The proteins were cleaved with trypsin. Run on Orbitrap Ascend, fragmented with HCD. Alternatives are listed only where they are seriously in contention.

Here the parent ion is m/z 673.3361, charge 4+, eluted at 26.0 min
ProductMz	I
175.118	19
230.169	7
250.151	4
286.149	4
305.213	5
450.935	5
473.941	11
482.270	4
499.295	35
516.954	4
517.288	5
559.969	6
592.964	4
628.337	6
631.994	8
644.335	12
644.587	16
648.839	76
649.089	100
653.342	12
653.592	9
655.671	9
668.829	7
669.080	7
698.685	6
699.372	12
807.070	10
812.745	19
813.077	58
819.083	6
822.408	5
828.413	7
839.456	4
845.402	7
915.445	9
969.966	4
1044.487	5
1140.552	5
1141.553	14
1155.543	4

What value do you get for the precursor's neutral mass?
In daltons, 2689.315, from (m/z − 1.00728) × 4.

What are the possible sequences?
[TMTpro]-K[TMTpro]QAREES[Phospho]EESEAEPVQR, confident, 99%

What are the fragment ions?
175.118 [y1]; 250.151 [y4 2+]; 286.149 [y2-NH3]; 305.213 [tag ion]; 450.935 [b6 3+]; 482.270 [y4-NH3]; 499.295 [y4]; 628.337 [y5]; 648.839 [p-H3PO4 4+]; 649.089 [p-H3PO4 4+ M+1]; 668.829 [p-H2O 4+]; 669.080 [p-NH3 4+]; 699.372 [y6]; 828.413 [y7]; 839.456 [b9-H3PO4 2+]; 915.445 [y8]; 1044.487 [y9]